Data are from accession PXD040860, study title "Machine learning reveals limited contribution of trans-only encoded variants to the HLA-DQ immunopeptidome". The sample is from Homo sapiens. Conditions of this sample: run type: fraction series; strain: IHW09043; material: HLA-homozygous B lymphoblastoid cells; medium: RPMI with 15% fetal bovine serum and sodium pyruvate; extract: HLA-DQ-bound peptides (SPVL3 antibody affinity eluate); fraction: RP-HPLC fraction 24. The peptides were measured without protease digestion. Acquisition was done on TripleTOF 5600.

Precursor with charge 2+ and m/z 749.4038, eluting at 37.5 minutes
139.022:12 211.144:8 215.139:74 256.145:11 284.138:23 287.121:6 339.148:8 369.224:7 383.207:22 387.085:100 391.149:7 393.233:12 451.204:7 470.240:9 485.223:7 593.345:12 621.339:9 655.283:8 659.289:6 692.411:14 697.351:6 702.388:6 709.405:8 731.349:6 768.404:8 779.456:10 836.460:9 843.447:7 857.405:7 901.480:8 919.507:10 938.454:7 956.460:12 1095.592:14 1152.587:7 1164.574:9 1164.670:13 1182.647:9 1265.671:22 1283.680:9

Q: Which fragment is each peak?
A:
m/z 215.139: y(2) +PV
m/z 593.345: b(5)
m/z 692.411: b(6) +V
m/z 779.456: b(7) +S
m/z 836.460: b(8) +G
m/z 1095.592: b(11) +TSA
m/z 1182.647: b(12) +S
m/z 1283.680: b(13) +T
m/z 919.507: b(9)-H2O
m/z 1164.574: b(12)-H2O
m/z 1265.671: b(13)-H2O
m/z 383.207: internal PWV
m/z 470.240: internal PWVS

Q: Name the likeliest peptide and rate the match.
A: VPIPWVSGTSASTPV
Estimated confidence: 99%

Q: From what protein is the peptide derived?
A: Tripeptidyl-peptidase 1 (TPP1, O14773), residues 466 to 480.

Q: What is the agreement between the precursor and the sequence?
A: The error is +3.7 ppm, given a calculated m/z of 749.4010.